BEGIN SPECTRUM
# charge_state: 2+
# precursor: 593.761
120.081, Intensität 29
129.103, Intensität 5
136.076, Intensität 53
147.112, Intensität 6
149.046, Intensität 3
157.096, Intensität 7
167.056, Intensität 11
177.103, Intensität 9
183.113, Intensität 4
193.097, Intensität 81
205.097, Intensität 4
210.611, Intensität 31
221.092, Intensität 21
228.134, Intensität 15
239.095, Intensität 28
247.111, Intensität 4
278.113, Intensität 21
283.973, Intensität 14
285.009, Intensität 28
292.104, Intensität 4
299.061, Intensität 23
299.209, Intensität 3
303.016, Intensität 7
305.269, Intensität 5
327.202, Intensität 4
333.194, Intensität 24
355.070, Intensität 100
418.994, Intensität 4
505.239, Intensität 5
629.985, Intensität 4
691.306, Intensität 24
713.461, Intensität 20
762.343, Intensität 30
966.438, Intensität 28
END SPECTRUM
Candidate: GYGFAGEGDWK (0.99)
Modifications: none
Share of listed intensity explained: 51%
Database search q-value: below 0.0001
Neutral mass: 1185.507 Da
Order not fixed by the main ion series: G1-Y2, G6-E7, G8-D9
What each peak is: [(193.10, "a2"), (136.08, "Imm-Y"), (762.34, "y7"), (120.08, "Imm-F"), (966.44, "y9"), (691.31, "y6"), (333.19, "y2"), (221.09, "b2"), (278.11, "b3"), (177.10, "GF-CO internal"), (147.11, "y1"), (505.24, "y4"), (129.10, "y1-H2O"), (205.10, "GF internal")]

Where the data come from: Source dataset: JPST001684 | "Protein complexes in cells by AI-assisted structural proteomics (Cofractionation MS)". Taxon: Bacillus subtilis subsp. subtilis str. 168. Conditions of this sample: strain: 168. Cleavage enzyme: trypsin. The instrument in this experiment was Q Exactive.